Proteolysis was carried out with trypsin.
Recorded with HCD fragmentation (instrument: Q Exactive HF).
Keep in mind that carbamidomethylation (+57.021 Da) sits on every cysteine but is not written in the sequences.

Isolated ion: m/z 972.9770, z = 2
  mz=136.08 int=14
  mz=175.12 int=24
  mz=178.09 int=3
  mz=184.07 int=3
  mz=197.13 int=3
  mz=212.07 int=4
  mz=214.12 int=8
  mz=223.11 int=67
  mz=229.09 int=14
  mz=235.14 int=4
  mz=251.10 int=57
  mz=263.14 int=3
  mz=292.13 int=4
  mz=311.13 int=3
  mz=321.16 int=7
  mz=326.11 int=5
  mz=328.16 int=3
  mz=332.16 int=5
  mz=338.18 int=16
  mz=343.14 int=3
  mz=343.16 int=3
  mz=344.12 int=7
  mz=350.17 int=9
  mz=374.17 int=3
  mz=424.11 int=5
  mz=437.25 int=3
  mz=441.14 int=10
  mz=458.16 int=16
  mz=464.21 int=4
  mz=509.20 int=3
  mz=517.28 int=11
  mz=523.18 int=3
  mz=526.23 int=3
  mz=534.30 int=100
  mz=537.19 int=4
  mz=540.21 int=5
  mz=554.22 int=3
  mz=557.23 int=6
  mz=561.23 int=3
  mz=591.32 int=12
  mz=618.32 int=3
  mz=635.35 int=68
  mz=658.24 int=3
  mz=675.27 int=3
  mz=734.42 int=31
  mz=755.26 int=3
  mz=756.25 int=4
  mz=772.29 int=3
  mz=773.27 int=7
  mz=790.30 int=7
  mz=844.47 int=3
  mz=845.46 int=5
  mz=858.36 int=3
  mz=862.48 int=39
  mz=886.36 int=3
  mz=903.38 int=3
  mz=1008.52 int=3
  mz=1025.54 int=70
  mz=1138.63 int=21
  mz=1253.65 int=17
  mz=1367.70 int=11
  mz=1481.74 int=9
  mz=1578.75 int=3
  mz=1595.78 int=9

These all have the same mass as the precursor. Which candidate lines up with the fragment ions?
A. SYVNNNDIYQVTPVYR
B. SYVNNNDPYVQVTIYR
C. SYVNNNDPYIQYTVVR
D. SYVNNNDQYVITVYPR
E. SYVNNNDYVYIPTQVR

Best fit: A
Ion matches (b and y): 16 for A, 10 for B, 9 for C, 11 for D and 9 for E.

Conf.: 0.99
Fragment ions:
- imm(Y), 136.08
- y1, 175.12
- int PV, 197.13
- int VN, 214.12
- a2, 223.11
- int NN, 229.09
- int YV-CO, 235.14
- b2, 251.10
- int YV, 263.14
- int YQ, 292.13
- y2-NH3, 321.16
- int VNN, 328.16
- b3-H2O, 332.16
- y2, 338.18
- int NNN, 343.14
- int NDI, 343.16
- int NND, 344.12
- b3, 350.17
- y3, 437.25
- int NNND, 458.16
- b4, 464.21
- y4-NH3, 517.28
- y4, 534.30
- b5-NH3, 561.23
- y5-NH3, 618.32
- y5, 635.35
- b6-NH3, 675.27
- y6, 734.42
- b7-NH3, 790.30
- y7-H2O, 844.47
- y7-NH3, 845.46
- y7, 862.48
- b8-NH3, 903.38
- y8-NH3, 1008.52
- y8, 1025.54
- y9, 1138.63
- y10, 1253.65
- y11, 1367.70
- y12, 1481.74
- y13-NH3, 1578.75
- y13, 1595.78